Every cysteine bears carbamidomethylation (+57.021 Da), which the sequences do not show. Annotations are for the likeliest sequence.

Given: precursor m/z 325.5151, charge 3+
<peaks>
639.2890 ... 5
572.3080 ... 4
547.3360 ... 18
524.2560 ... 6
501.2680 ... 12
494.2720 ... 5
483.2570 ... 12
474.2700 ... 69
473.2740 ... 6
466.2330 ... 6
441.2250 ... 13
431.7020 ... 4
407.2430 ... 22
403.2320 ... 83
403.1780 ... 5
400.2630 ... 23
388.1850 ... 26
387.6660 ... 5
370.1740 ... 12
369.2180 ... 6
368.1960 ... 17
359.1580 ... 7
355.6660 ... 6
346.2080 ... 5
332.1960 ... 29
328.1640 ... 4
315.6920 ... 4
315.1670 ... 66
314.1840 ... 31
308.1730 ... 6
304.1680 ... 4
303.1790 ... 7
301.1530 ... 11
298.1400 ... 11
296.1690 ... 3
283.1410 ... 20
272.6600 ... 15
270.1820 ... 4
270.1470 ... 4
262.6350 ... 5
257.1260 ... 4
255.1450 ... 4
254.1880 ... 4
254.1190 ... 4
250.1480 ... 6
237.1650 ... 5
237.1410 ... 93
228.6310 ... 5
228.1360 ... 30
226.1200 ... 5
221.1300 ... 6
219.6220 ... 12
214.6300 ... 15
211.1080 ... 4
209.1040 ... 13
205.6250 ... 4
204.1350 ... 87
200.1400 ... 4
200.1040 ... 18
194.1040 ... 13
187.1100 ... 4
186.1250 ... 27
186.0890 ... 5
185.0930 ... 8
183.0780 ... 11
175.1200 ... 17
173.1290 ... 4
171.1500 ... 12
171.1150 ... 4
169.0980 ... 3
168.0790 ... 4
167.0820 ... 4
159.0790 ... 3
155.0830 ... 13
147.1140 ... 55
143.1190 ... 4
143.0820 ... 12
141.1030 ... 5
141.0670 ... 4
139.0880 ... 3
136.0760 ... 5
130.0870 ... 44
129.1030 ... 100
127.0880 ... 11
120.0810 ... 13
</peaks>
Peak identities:
  147.1140 y1
  204.1350 y2
  332.1960 y3
  403.2320 y4
  474.2700 y5
  186.1250 b2
  301.1530 b3
  388.1850 b4
  501.2680 b5
  572.3080 b6
  129.1030 y1-H2O
  130.0870 y1-NH3
  187.1100 y2-NH3
  314.1840 y3-H2O
  315.1670 y3-NH3
  169.0980 b2-NH3
  283.1410 b3-H2O
  370.1740 b4-H2O
  483.2570 b5-H2O
  473.2740 a5
  143.0820 int. AA
  186.0890 int. QG
  200.1040 int. AQ
  257.1260 int. AQG
  328.1640 int. AAQG
Sequences that fit:
  GKDSLAAQGK [99%]
Modified residues: none
Elemental formula: C40H71N13O15
Calculated monoisotopic mass: 973.5193 Da
Precursor mass error: +4.3 ppm
Cleavages seen: 8 of 9
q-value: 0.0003
Order not shown by the fragments: G1-K2

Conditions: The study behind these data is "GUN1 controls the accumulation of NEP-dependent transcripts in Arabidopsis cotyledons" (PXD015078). Derived from Arabidopsis thaliana. The proteins were cleaved with trypsin. MS used: Q Exactive.